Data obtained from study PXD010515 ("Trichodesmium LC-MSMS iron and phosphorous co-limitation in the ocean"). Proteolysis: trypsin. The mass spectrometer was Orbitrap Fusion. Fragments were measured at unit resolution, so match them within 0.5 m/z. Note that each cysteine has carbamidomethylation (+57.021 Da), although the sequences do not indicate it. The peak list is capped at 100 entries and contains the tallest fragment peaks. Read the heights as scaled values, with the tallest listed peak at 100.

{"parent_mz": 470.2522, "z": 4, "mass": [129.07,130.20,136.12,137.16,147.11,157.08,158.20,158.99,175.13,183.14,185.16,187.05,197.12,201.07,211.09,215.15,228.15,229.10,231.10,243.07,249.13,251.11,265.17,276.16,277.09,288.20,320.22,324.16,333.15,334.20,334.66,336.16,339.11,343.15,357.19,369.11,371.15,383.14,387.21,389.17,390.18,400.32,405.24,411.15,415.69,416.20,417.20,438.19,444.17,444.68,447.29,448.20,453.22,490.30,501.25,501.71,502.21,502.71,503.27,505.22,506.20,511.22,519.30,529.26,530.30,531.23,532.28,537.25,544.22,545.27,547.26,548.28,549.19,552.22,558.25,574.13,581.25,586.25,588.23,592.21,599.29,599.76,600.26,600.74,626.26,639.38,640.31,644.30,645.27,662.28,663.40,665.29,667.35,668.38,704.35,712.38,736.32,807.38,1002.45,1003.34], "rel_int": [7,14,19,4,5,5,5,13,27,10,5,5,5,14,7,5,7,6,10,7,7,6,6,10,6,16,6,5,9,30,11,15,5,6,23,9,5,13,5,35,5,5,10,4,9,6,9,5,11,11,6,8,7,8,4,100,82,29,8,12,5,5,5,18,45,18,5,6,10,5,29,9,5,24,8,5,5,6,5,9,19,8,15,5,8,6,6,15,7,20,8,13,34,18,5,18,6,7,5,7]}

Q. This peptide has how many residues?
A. The peptide is 16 residues long.

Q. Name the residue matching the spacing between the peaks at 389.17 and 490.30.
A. Measured gap 101.13 versus residue mass 101.05: a match to threonine (T).

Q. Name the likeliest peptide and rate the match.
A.
#1 RLFLHYGDLTDGTTLR (0.99)

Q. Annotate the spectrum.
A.
501.71 b8²⁺
530.30 b4
389.17 y3
667.35 b5
334.20 b5²⁺
547.26 y5
175.13 y1
662.28 y6
136.12 immonium Y
529.26 y5-H2O
531.23 b4+i
668.38 b5+i
288.20 y2
644.30 y6-H2O
548.28 y5+i
417.20 b3
415.69 b6²⁺
663.40 y6+i
558.25 b9²⁺
490.30 y4
129.07 a1
157.08 y1-H2O
390.18 y3+i
1002.45 b8
371.15 y3-H2O

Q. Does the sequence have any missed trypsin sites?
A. Total missed: 1 (after R1).